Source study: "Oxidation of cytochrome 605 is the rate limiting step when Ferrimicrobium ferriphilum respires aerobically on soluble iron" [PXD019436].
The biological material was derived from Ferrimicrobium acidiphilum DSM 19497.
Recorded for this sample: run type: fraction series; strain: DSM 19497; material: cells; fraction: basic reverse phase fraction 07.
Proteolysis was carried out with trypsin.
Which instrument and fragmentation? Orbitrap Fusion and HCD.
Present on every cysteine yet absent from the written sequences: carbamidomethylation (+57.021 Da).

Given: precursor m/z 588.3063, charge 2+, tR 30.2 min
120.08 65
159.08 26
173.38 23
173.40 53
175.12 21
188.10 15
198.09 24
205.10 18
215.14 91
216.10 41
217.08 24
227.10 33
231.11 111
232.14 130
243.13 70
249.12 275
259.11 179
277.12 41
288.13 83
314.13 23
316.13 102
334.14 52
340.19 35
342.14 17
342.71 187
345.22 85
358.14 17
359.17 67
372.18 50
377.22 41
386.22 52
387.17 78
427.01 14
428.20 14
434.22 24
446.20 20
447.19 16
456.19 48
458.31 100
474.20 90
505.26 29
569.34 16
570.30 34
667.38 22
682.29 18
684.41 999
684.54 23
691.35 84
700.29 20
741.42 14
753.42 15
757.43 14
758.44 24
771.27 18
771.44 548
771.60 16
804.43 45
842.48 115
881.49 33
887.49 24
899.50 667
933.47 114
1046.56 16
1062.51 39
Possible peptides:
1. EFGASPELIGR, probability 0.99
Modified residues: none
Chemical formula: C52H82N14O17
Mass error: -0.2 ppm
Intensity explained: 80%
Measured neutral mass: 1174.598 Da
Ions assigned:
684.41  y6+
899.50  y9+
771.44  y7+
249.12  a2+
342.71  y6++
259.11  b2-H2O+
232.14  y2+
842.48  y8+
316.13  b3-H2O+
458.31  y4+
215.14  EL-CO internal
474.20  b5-H2O+
345.22  y3+
387.17  b4-H2O+
243.13  EL internal
120.08  imm. F
386.22  y7++
334.14  b3+
216.10  GAS internal
277.12  b2+
377.22  y7-H2O++
340.19  PEL internal
881.49  y9-H2O+
227.10  PE internal
159.08  AS internal
198.09  GAS-H2O internal
314.13  SPE internal
667.38  y6-NH3+
175.12  y1+
700.29  b7-H2O+
205.10  FG internal
569.34  y5-H2O+
1046.56  y10+
753.42  y7-H2O+